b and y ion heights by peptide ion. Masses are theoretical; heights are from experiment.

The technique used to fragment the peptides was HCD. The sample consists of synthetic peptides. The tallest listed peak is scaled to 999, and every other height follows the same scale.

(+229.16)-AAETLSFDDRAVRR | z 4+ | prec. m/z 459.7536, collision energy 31
175.119 264 y1
219.814 147 y5(3+)
258.156 118 y6(3+)
301.207 88 b1
329.217 147 y5(2+)
345.521 59 y8(3+)
372.244 411 b2
374.532 294 y9(3+)
386.730 294 y6(2+)
412.227 118 y10(3+)
444.244 88 y7(2+)
445.909 59 y11(3+)
501.287 764 b3
517.778 235 y8(2+)
561.294 999 y9(2+)
602.335 793 b4
617.836 176 y10(2+)
668.360 59 y11(2+)
715.419 88 b5

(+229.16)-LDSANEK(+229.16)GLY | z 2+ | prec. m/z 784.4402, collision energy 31
182.081 30 y1
343.254 210 b1
458.281 679 b2
545.313 180 b3
608.851 400 b7(2+)
616.350 120 b4
637.361 430 b8(2+)
693.903 999 b9(2+)
709.445 290 y4
730.393 170 b5
838.487 110 y5
859.436 290 b6
952.530 200 y6
1023.567 130 y7
1110.599 689 y8
1225.626 480 y9

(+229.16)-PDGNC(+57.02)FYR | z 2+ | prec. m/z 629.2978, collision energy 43
175.119 999 y1
338.182 140 y2
442.250 609 b2
485.251 110 y3
499.271 180 b3
613.314 539 b4
645.281 90 y4
773.345 370 b5
816.346 989 y6
920.413 90 b6
931.373 70 y7

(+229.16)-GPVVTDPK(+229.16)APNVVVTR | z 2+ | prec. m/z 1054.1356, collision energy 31
175.119 80 y1
287.192 80 b1
483.313 80 b3
582.381 120 b4
655.411 879 y10(2+)
683.429 40 b5
784.468 80 y7
798.456 999 b6
855.505 40 y8
867.022 40 b13(2+)
911.043 40 y15(2+)
1309.815 559 y10

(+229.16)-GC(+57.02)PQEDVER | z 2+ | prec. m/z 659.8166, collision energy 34
175.119 624 y1
403.230 999 y3
447.222 500 b2
518.257 250 y4
672.334 250 b4
801.376 250 b5
872.411 375 y7
916.403 999 b6
1015.472 125 b7
1144.514 375 b8

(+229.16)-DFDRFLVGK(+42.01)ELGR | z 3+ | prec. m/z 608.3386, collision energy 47
175.119 999 y1
232.140 290 y2
345.197 519 b1
345.224 400 y3
382.200 370 b4(2+)
455.735 110 b5(2+)
474.267 250 y4
492.266 340 b2
512.277 130 b6(2+)
561.811 60 b7(2+)
590.322 110 b8(2+)
607.292 859 b3
608.862 150 y10(2+)
644.373 100 y5
675.374 170 b9(2+)
701.394 879 y6
739.896 150 b10(2+)
800.462 519 y7
913.547 220 y8
1023.546 40 b6
1060.615 180 y9

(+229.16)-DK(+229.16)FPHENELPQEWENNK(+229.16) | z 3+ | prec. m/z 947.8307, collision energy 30
345.197 130 b1
376.276 160 y1
425.265 80 b3(2+)
490.319 80 y2
542.321 150 b5(2+)
604.362 160 y3
606.843 150 b6(2+)
637.322 210 y8(2+)
663.864 240 b7(2+)
728.385 999 b8(2+)
733.404 100 y4
784.927 979 b9(2+)
833.454 50 b10(2+)
849.523 110 b3
897.483 100 b11(2+)
919.484 170 y5
962.004 140 b12(2+)
1048.526 110 y6
1055.044 50 b13(2+)
1176.585 60 y7
1273.637 529 y8
1386.721 60 y9
1568.847 70 b9

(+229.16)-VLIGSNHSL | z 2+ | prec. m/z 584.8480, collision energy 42
110.071 999 immonium H
132.102 20 y1
219.134 20 y2
329.239 250 b1
356.193 30 y3
442.323 320 b2
475.785 20 b7(2+)
519.301 10 b8(2+)
555.407 190 b3
612.428 160 b4
614.289 10 y6
699.460 210 b5
813.503 310 b6

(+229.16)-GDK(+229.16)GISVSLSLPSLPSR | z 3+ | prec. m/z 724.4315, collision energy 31
175.119 150 y1
280.164 20 y5(2+)
328.690 110 y6(2+)
359.204 120 y3
380.242 40 b3(2+)
385.232 10 y7(2+)
402.219 180 b2
408.753 60 b4(2+)
465.295 290 b5(2+)
472.288 40 y4
508.811 300 b6(2+)
558.345 390 b7(2+)
601.861 529 b8(2+)
656.373 999 y6
658.403 509 b9(2+)
701.919 809 b10(2+)
758.461 749 b11(2+)
759.477 60 b3
769.457 200 y7
850.503 110 b13(2+)
856.489 410 y8
885.538 330 y15(2+)
907.045 110 b14(2+)
929.582 40 b5
943.051 220 y16(2+)
969.573 160 y9
999.088 110 b16(2+)
1016.614 20 b6
1056.605 310 y10
1155.673 70 y11
1242.705 190 y12
1515.915 40 b11